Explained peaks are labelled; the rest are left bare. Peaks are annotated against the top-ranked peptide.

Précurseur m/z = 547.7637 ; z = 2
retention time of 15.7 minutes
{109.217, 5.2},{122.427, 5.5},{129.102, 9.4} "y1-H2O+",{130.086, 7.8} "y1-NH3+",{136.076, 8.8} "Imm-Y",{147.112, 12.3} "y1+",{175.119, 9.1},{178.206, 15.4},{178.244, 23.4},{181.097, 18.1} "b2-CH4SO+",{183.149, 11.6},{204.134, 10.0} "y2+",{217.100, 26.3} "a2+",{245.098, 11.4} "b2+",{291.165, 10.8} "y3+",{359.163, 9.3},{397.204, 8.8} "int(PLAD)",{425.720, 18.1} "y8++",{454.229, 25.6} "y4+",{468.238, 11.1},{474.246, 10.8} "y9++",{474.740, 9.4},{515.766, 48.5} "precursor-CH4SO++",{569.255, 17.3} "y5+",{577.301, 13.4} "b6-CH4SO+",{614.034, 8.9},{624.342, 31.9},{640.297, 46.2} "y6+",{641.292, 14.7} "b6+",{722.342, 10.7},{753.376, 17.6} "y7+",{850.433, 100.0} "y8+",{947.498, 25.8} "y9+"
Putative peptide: M(ox)PPLADYSGK, 99%
Formula: C48H75N11O16S; Theoretical neutral mass: 1093.5114 Da; Bond coverage: 9 of 9; Protein: Uncharacterized protein (I4F81_009611, A0ACC3CBD7); Position in protein: 114-123

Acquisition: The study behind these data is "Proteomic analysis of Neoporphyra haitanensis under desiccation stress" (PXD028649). organism=Pyropia haitanensis. Conditions of this sample: material: thalli; treatment: desiccation to 5% relative water content. For digestion, trypsin was used. Data were collected with HCD fragmentation on Orbitrap Fusion Lumos.